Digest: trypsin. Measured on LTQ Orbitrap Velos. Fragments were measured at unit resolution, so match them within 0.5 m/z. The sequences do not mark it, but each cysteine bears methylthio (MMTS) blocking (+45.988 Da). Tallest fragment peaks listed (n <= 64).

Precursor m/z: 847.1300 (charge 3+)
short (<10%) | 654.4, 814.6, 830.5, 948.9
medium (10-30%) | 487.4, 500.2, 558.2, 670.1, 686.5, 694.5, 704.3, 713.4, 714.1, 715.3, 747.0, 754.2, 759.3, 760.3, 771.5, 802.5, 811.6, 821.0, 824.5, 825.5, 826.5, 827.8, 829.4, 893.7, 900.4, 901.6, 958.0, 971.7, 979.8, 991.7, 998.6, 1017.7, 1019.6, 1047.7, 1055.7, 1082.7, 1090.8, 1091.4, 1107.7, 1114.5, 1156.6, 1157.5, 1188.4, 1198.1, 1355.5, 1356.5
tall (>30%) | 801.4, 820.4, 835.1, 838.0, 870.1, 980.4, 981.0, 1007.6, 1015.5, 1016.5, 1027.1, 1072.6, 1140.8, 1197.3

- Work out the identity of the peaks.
  - y4, 487.4
- y5, 558.2
- y6, 686.5
- y7, 801.4
- y8, 900.4
- y9, 1015.5
- y10, 1114.5
- y16²⁺, 893.7
- y17²⁺, 958.0
- y18²⁺, 1007.6
- y20²⁺, 1107.7
- y21²⁺, 1157.5
- b8, 824.5
- b12²⁺, 670.1
- b13²⁺, 713.4
- b15²⁺, 820.4
- b16²⁺, 870.1
- b18²⁺, 991.7
- b19²⁺, 1027.1
- b20²⁺, 1091.4
- b21²⁺, 1140.8
- b22²⁺, 1197.3
- b15-H2O²⁺, 811.6
- y9-NH3 or y18-H2O²⁺, 998.6
- y7 13C, 802.5
- y8 13C, 901.6
- y9 13C, 1016.5

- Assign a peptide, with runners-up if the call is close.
  LLVSLVQANRDESVDVDQAQVLK
Estimated probability: 99%
Close rivals: n/a

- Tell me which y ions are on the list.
  y4, y5, y6, y7, y8, y9, y10, y16, y17, y18, y20 and y21.

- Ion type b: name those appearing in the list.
  b8, b12, b13, b15, b16, b18, b19, b20, b21 and b22.